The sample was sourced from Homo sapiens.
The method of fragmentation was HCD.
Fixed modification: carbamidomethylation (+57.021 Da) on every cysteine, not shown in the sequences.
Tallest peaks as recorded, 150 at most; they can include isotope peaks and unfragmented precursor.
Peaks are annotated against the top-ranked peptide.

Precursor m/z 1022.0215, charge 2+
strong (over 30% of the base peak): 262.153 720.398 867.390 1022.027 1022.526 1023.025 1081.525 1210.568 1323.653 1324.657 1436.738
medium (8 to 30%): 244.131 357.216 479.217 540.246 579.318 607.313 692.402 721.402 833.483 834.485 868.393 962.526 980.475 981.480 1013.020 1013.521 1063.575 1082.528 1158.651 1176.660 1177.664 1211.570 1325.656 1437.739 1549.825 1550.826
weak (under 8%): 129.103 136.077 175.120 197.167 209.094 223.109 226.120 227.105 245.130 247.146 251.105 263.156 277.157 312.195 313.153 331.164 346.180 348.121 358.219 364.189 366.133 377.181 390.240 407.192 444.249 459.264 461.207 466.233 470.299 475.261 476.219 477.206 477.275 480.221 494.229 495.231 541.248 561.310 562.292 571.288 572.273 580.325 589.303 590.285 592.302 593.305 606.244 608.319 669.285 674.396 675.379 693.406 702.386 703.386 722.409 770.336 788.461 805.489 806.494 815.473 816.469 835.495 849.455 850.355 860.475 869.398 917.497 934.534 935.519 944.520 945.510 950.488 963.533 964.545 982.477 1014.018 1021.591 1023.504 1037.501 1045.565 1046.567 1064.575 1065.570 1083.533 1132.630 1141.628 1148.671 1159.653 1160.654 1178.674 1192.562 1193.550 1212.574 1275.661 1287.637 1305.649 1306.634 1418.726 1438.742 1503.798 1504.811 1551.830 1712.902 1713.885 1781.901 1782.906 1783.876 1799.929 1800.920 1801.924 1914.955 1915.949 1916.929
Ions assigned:
mz,ion
175.12,y1
262.15,y2
377.18,y3
540.25,y4
669.29,y5
770.34,y6
867.39,y7
980.48,y8
1081.53,y9
1210.57,y10
1323.65,y11
1436.74,y12
1549.83,y13
1712.90,y14
1799.93,y15
1914.96,y16
244.13,b2
331.16,b3
494.23,b4
607.31,b5
720.40,b6
833.48,b7
962.53,b8
1063.58,b9
1176.66,b10
1503.80,b13
1781.90,b15
1192.56,y10-H2O
1193.55,y10-NH3
1305.65,y11-H2O
1306.63,y11-NH3
1418.73,y12-H2O
226.12,b2-H2O
227.11,b2-NH3
313.15,b3-H2O
476.22,b4-H2O
477.21,b4-NH3
589.30,b5-H2O
590.29,b5-NH3
702.39,b6-H2O
815.47,b7-H2O
944.52,b8-H2O
1045.57,b9-H2O
1158.65,b10-H2O
466.23,a4
579.32,a5
692.40,a6
805.49,a7
934.53,a8
1148.67,a10
1013.02,p-H2O++
1022.03,p++
223.11,internal SY-CO
251.11,internal SY
277.16,internal YL
312.20,internal TLP
346.18,internal SYL-H2O
348.12,internal DSY-H2O
364.19,internal SYL
366.13,internal DSY
390.24,internal YLI
477.28,internal SYLI
479.22,internal DSYL
606.24,internal PTEYD
136.08,imm Y
263.16,y2 iso1
480.22,internal DSYL iso1
495.23,b4 iso1
541.25,y4 iso1
580.33,a5 iso1
608.32,b5 iso1
693.41,a6 iso1
703.39,b6-H2O iso1
721.40,b6 iso1
722.41,b6 iso2
806.49,a7 iso1
834.49,b7 iso1
835.50,b7 iso2
868.39,y7 iso1
869.40,y7 iso2
963.53,b8 iso1
981.48,y8 iso1
982.48,y8 iso2
1013.52,p-H2O++ iso1
1014.02,p-H2O++ iso2
1022.53,p++ iso1
1023.03,p++ iso2
1046.57,b9-H2O iso1
1064.58,b9 iso1
1065.57,b9 iso2
1082.53,y9 iso1
1083.53,y9 iso2
1159.65,b10-H2O iso1
1160.65,b10-H2O iso2
1177.66,b10 iso1
1178.67,b10 iso2
1211.57,y10 iso1
1212.57,y10 iso2
1324.66,y11 iso1
1325.66,y11 iso2
1437.74,y12 iso1
1438.74,y12 iso2
1504.81,b13 iso1
1550.83,y13 iso1
1551.83,y13 iso2
1782.91,b15 iso1
1800.92,y15 iso1
1801.92,y15 iso2
1915.95,y16 iso1
What it could be:
* KDSYLILETLPTEYDSR (0.99)
PTMs: none
Formula: C91H143N21O32
Theoretical neutral mass: 2042.0208 Da
Share of listed intensity explained: 94%
Neutral mass: 2042.028 Da
Order taken from the database: none